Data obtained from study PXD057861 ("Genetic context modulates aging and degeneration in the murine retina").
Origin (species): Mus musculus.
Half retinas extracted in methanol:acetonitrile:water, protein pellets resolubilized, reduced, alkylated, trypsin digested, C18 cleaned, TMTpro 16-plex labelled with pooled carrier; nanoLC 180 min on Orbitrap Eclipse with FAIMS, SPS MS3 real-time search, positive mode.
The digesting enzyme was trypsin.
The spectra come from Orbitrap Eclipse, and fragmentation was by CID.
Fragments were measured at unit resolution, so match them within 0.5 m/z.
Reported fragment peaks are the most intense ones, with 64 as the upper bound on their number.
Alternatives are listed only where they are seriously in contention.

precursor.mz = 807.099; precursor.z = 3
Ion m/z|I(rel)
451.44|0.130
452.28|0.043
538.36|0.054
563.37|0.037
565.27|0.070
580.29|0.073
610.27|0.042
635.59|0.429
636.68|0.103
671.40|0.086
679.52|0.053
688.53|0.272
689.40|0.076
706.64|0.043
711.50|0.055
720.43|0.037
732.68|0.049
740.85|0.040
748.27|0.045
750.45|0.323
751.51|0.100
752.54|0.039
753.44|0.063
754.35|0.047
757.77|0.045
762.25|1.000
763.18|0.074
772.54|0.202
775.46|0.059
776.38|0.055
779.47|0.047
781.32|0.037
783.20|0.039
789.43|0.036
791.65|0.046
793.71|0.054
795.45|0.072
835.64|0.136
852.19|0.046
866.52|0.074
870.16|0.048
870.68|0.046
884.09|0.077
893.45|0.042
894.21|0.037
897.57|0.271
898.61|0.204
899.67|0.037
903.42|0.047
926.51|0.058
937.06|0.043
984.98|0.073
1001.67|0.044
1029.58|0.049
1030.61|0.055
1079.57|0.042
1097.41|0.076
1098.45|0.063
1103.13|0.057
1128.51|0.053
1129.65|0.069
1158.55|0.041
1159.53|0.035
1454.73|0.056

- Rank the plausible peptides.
  [TMTpro]-VNGLPIMESNYFDPSK[TMTpro]
Confidence: 0.99

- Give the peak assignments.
  451.44 -> y1, 452.28 -> y1 M+1, 538.36 -> y2, 635.59 -> y3, 636.68 -> y3 M+1, 671.40 -> b10-H2O++ or b4-NH3, 688.53 -> b4, 689.40 -> b4 M+1, 750.45 -> y4, 751.51 -> y4 M+1, 762.25 -> b11++, 835.64 -> b12++, 866.52 -> y12++, 870.68 -> a6, 897.57 -> y5, 1029.58 -> b7

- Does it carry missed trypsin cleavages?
  No missed sites.

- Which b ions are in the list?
  b4, b7, b11 and b12.

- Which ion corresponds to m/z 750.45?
  Peak m/z 750.45 -> y4: the last 4 residues (DPSK), charge 1+.

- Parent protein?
  NADH dehydrogenase [ubiquinone] 1 beta subcomplex subunit 11, mitochondrial (Ndufb11, O09111), residues 129 to 144.